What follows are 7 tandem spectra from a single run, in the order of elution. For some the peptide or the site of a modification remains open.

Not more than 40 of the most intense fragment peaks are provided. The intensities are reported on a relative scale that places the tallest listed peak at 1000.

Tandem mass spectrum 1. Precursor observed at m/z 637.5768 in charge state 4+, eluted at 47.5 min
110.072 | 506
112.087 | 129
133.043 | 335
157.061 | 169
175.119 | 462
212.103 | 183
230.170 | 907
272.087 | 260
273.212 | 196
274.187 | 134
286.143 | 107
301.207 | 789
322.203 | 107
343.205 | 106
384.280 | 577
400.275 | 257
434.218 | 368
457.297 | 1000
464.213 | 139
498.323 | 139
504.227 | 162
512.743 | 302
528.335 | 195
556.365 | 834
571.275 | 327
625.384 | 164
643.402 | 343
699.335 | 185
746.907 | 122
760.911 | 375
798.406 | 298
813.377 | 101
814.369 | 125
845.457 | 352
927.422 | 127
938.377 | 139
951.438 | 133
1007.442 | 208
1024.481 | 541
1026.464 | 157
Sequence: (+229.16)-AVGVSIDC(+57.02)SK(+229.16)C(+57.02)HNQPC(+57.02)VR selected as M+2 - 0.80; (+229.16)-AVGVSIDC(+57.02)SK(+229.16)C(+57.02)HN(+0.98)QPC(+57.02)VR selected as M+1 - 0.05
Assigned peaks (best match):
- 110.07: imm H
- 112.09: imm R-NH3
- 133.04: imm C(cam)
- 175.12: y(1)
- 230.17: intact tag
- 273.21: a(1)
- 274.19: y(2)
- 301.21: b(1)
- 400.28: b(2)
- 434.22: y(3)
- 457.30: b(3)
- 556.37: b(4)
- 625.38: b(5)-H2O
- 643.40: b(5)

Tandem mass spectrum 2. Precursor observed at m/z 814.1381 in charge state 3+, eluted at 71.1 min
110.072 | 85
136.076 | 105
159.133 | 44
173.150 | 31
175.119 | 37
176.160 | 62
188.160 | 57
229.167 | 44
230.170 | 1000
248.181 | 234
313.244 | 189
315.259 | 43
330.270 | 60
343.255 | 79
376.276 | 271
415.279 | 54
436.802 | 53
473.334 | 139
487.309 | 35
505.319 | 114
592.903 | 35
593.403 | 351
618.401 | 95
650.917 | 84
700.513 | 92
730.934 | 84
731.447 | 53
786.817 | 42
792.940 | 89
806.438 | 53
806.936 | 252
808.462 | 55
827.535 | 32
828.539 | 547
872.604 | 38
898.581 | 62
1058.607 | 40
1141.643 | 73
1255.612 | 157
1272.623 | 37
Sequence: (+229.16)-LK(+229.16)EC(+57.02)C(+47.98)DK(+229.16)PLLEK(+229.16) - 0.90
Calculated mass: 2439.3888 Da
Cleavages seen: 9 of 11
Assigned peaks:
- 230.17: intact tag
- 315.26: a(1)
- 343.26: b(1)
- 376.28: y(1)
- 415.28: b(3)^2
- 487.31: y(2)-H2O
- 505.32: y(2)
- 593.40: y(6)^2
- 618.40: y(3)
- 650.92: y(7)^2
- 700.51: b(2)
- 806.94: b(7)^2
- 808.46: p-NH3^3
- 828.54: y(5)
- 1255.61: b(6)

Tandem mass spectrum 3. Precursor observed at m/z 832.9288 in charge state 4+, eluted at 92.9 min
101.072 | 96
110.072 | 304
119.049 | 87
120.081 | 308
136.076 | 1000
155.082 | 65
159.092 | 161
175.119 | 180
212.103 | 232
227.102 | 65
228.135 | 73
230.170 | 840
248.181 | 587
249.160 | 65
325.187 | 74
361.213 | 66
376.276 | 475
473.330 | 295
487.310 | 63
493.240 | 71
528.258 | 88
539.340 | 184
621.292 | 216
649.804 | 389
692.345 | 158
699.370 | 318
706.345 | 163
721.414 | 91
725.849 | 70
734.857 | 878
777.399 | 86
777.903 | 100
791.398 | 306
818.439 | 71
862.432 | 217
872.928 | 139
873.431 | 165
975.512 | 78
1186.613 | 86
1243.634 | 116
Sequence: (+229.16)-SLGPHSC(+57.02)SAN(+0.98)GLGLYLVQGPNLYC(+57.02)YK(+229.16) selected as M+1 - 0.90
Calculated mass: 3326.6834 Da
Cleavages seen: 16 of 25
Assigned peaks:
- 101.07: imm Q
- 110.07: imm H
- 136.08: imm Y
- 155.08: int. GP
- 212.10: int. PN
- 228.14: int. VQ
- 230.17: intact tag
- 325.19: int. PNL
- 361.21: b(5)^2
- 376.28: y(1)
- 487.31: b(3)
- 528.26: b(8)^2
- 539.34: y(2)
- 621.29: b(10)^2
- 649.80: b(11)^2
- 699.37: y(3)
- 706.35: b(12)^2
- 721.41: b(5)
- 725.85: b(13)-H2O^2
- 734.86: b(13)^2
- 791.40: b(14)^2
- 862.43: y(4)
- 872.93: b(15)^2
- 873.43: b(15)^2 13C
- 975.51: y(5)
- 1186.61: y(7)
- 1243.63: y(8)

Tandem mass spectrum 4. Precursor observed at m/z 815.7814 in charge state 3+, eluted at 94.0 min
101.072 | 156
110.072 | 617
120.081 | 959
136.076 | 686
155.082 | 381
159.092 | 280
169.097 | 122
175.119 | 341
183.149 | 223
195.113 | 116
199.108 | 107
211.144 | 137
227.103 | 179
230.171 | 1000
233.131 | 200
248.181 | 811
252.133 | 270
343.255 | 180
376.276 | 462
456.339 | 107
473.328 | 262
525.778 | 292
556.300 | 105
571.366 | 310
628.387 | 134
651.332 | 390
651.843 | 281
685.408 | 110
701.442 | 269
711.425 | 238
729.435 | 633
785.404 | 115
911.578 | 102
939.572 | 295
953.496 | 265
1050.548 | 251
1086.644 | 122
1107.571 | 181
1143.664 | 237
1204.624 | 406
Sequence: (+229.16)-LLN(+0.98)GTPLFGPPGPPAAASPFHR selected as M+1 - 0.90
Calculated mass: 2443.3215 Da
Cleavages seen: 15 of 21
Assigned peaks:
- 110.07: imm H
- 120.08: imm F
- 155.08: int. GP
- 169.10: int. PA
- 175.12: y(1)
- 183.15: int. PL-CO
- 195.11: int. PP
- 199.11: int. TP
- 211.14: int. PL
- 230.17: intact tag
- 252.13: int. GPP
- 343.26: b(1)
- 456.34: b(2)
- 525.78: y(10)^2
- 556.30: y(4)
- 571.37: b(3)
- 628.39: b(4)
- 701.44: a(5)
- 711.43: b(5)-H2O
- 729.44: b(5)
- 785.40: y(7)
- 911.58: a(7)
- 939.57: b(7)
- 953.50: y(9)
- 1050.55: y(10)
- 1086.64: b(8)
- 1107.57: y(11)
- 1143.66: b(9)
- 1204.62: y(12)

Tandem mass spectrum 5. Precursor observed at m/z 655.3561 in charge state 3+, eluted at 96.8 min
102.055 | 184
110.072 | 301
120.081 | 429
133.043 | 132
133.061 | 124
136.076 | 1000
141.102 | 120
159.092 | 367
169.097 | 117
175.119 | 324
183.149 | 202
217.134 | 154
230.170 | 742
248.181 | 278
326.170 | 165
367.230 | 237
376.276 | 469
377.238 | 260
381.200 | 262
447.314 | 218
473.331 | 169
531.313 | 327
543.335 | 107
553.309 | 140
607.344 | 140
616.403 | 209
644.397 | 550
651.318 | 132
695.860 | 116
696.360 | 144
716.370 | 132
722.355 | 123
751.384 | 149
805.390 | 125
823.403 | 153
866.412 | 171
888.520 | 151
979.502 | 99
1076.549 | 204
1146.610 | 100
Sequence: (+229.16)-HWYVPAEDLLGIYR selected as M+3 - 0.35
Assigned peaks:
- 102.06: imm E
- 110.07: imm H
- 136.08: imm Y
- 159.09: imm W
- 175.12: y(1)
- 230.17: intact tag
- 367.23: b(1)
- 553.31: b(2)
- 696.36: y(12)-NH3^2
- 716.37: b(3)
- 1146.61: y(10)

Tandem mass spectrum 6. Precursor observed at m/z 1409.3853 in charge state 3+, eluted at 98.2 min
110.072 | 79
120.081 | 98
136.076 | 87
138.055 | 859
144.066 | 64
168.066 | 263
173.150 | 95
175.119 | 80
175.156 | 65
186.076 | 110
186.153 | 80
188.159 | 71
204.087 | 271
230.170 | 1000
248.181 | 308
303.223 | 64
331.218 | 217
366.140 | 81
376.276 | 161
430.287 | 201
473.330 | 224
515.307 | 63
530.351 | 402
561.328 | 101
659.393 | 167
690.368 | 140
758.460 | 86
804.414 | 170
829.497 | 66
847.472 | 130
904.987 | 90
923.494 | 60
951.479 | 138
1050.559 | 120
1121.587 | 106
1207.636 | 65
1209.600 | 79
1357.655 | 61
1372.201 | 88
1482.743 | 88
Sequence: (+229.16)-TVMENFVAFVDK(+229.16)C(+57.02)C(+57.02)AADDK(+229.16)EAC(+57.02)FAVEGPK(+229.16) selected as M+1 - 0.99
Calculated mass: 4224.1175 Da
Cleavages seen: 18 of 28
Assigned peaks:
- 120.08: imm F
- 230.17: intact tag
- 303.22: a(1)
- 331.22: b(1)
- 376.28: y(1)
- 430.29: b(2)
- 473.33: y(2)
- 530.35: y(3)
- 561.33: b(3)
- 659.39: y(4)
- 690.37: b(4)
- 758.46: y(5)
- 804.41: b(5)
- 829.50: y(6)
- 847.47: y(11)^2
- 904.99: y(12)^2
- 951.48: b(6)
- 1050.56: b(7)
- 1121.59: b(8)
- 1207.64: y(9)
- 1372.20: y(18)^2
- 1482.74: b(11)

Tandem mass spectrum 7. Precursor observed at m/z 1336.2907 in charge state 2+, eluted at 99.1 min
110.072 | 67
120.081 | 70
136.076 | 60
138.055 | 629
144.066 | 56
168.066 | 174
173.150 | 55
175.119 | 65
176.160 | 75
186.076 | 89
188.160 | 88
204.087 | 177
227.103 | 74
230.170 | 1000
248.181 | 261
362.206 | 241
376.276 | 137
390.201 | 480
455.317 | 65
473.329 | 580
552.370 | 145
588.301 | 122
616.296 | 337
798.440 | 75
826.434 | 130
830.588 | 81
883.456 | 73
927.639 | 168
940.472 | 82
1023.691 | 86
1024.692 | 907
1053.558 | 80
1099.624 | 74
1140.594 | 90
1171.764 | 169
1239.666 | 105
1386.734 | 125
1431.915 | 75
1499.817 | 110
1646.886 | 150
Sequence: (+229.16)-C(+57.02)PEPLGGLSVFIFPPK(+229.16)PK(+229.16) selected as M+1 - 0.99
Calculated mass: 2669.5587 Da
Cleavages seen: 15 of 17
Assigned peaks:
- 120.08: imm F
- 227.10: int. PE
- 230.17: intact tag
- 362.21: a(1)
- 376.28: y(1)
- 390.20: b(1)
- 455.32: y(2)-H2O
- 473.33: y(2)
- 552.37: int. PPK(+229.16)
- 588.30: a(3)
- 616.30: b(3)
- 798.44: a(5)
- 826.43: b(5)
- 830.59: y(3)
- 883.46: b(6)
- 927.64: y(4)
- 940.47: b(7)
- 1024.69: y(5)
- 1053.56: b(8)
- 1099.62: b(16)^2
- 1140.59: b(9)
- 1171.76: y(6)
- 1239.67: b(10)
- 1386.73: b(11)
- 1431.92: y(8)
- 1499.82: b(12)
- 1646.89: b(13)

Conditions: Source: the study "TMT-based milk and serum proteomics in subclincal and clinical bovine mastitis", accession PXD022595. Source species: Bos taurus. The sample: material: serum. Peptides were generated by digestion with trypsin. Mass spectrometer used: Q Exactive.